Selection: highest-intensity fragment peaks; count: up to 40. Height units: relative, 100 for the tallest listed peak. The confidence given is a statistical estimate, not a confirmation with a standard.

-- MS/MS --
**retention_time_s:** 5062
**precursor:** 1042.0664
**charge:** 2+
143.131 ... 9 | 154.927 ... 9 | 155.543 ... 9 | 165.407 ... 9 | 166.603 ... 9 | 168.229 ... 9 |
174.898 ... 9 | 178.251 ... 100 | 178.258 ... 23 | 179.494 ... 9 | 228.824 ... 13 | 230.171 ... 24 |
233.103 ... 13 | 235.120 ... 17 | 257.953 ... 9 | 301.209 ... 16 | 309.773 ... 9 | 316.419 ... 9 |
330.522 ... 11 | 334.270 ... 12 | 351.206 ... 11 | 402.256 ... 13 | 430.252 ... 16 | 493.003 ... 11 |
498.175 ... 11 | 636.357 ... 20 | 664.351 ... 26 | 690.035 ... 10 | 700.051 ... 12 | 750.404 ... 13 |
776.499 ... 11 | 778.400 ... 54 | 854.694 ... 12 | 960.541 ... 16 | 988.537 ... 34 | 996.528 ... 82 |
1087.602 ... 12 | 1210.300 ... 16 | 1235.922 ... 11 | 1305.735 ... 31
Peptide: [+229.1629]-AEFSNPLVPHASTGITGR
How sure: 0.90
Modifications: a TMT 6/10/11-plex tag on the N-terminus
Chemical formula: C89[13C]4H148N25[15N]O28
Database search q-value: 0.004
Protein match: 4Fe-4S ferredoxin iron-sulfur binding domain protein (Dhaf_2076, B8FRX5)
Species: Desulfitobacterium hafniense
Residues the ladder does not order: F3-S4, P6-L7, P9-R18
Labelled peaks: 996.528 is y10; 778.400 is b5; 988.537 is b7; 1305.735 is y13; 664.351 is b4; 230.171 is cleaved tag; 636.357 is a4; 960.541 is a7; 301.209 is b1; 430.252 is b2; 750.404 is a5; 402.256 is a2; 1087.602 is b8

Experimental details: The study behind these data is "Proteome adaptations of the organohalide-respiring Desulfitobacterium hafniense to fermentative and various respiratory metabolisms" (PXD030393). Organism: Desulfitobacterium hafniense DCB-2. Sample details: strain: DCB-2; material: cells; extract: OFF-Gel peptide fraction; fraction: 10. Protease used: trypsin. Run on Orbitrap Fusion Lumos, fragmented with HCD.